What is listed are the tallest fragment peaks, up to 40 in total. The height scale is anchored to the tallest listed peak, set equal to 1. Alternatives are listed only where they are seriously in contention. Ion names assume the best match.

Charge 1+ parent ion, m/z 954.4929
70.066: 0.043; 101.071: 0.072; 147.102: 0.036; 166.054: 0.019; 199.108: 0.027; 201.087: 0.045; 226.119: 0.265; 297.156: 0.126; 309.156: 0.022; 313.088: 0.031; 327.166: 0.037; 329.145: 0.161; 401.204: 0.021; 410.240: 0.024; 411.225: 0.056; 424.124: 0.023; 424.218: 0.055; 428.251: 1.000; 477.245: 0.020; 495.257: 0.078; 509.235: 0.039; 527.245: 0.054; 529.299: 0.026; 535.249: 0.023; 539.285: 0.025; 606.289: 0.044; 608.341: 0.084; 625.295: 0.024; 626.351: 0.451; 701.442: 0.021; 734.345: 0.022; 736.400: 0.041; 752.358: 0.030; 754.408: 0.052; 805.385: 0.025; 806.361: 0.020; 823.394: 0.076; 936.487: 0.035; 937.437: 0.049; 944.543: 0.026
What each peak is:
- 428.25: y(4)
- 529.30: y(5) +T
- 626.35: y(6) +P
- 754.41: y(7) +Q
- 201.09: b(2) +AE
- 329.15: b(3) +Q
- 527.25: b(5) +PT
- 752.36: b(7) +PQ
- 823.39: b(8) +A
- 410.24: y(4)-H2O
- 411.23: y(4)-NH3
- 608.34: y(6)-H2O
- 736.40: y(7)-H2O
- 509.24: b(5)-H2O
- 606.29: b(6)-H2O
- 734.35: b(7)-H2O
- 805.39: b(8)-H2O
- 806.36: b(8)-NH3
- 936.49: parent-H2O
- 199.11: int(PT)
- 226.12: int(QP)
- 297.16: int(PQA)
- 309.16: int(QPT-H2O)
- 327.17: int(QPT)
- 424.22: int(QPTP)
- 495.26: int(PTPQA)
- 70.07: imm. P
- 101.07: imm. Q
Peptide candidates:
- AEQPTPQAL (prob. 99%)
Modifications: none | Monoisotopic mass: 953.4818 Da | Share of listed intensity explained: 90% | Backbone bonds with an ion: 6 of 8 | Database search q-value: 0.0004 | From protein: Ataxin-2-like protein (ATXN2L, Q8WWM7) | Residues: 845-853 | Organism: Homo sapiens | Observed mass: 953.486 Da | Order not fixed by the main ion series: A1-E2, P6-Q7

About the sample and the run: Sampled organism(s): Homo sapiens. Recorded for this sample: strain: HMy2.C1R transfected with HLA-B*40:02; material: B lymphoblastoid cells; extract: HLA class I-bound peptides (W6/32 immunoaffinity, acid elution). Peptides analyzed as is, no protease digest. Data were collected with HCD fragmentation on Q Exactive.